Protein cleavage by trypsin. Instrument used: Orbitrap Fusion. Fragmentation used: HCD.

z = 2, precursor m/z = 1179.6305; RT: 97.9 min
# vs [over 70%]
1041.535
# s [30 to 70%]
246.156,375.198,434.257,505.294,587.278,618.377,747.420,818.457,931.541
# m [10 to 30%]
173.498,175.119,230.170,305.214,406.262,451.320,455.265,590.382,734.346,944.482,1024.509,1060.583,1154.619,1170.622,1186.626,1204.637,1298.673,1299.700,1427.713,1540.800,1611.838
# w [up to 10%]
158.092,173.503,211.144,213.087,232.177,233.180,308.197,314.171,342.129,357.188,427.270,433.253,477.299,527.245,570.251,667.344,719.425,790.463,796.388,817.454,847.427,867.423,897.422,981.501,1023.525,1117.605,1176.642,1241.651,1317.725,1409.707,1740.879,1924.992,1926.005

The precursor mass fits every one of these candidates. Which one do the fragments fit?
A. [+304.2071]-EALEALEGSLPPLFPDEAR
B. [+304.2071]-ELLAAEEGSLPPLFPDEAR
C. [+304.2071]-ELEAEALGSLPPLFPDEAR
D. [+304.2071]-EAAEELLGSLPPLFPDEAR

Answer: A

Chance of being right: 99%
What each peak is: y1 = 175.119, y2 = 246.156, y3 = 375.198, y5 = 587.278, y6 = 734.346, y7 = 847.427, y8 = 944.482, y9 = 1041.535, y10 = 1154.619, y11 = 1241.651, y12 = 1298.673, y13 = 1427.713, y14 = 1540.800, y15 = 1611.838, y16 = 1740.879, y18 = 1924.992, b1 = 434.257, b2 = 505.294, b3 = 618.377, b4 = 747.420, b5 = 818.457, b6 = 931.541, b7 = 1060.583, b8 = 1117.605, b9 = 1204.637, b10 = 1317.725, y1-NH3 = 158.092, y3-H2O = 357.188, y5-NH3 = 570.251, y9-H2O = 1023.525, y9-NH3 = 1024.509, y13-H2O = 1409.707, b9-H2O = 1186.626, b10-H2O = 1299.700, a1 = 406.262, a2 = 477.299, a3 = 590.382, a4 = 719.425, a5 = 790.463, a9 = 1176.642, prec-H2O++ = 1170.622, int. LP = 211.144, int. PD = 213.087, int. LPP = 308.197, int. ALE = 314.171, int. PDE = 342.129, int. PPLF = 455.265, int. PPLFPD = 667.344, tag ion = 305.214, y18 iso1 = 1926.005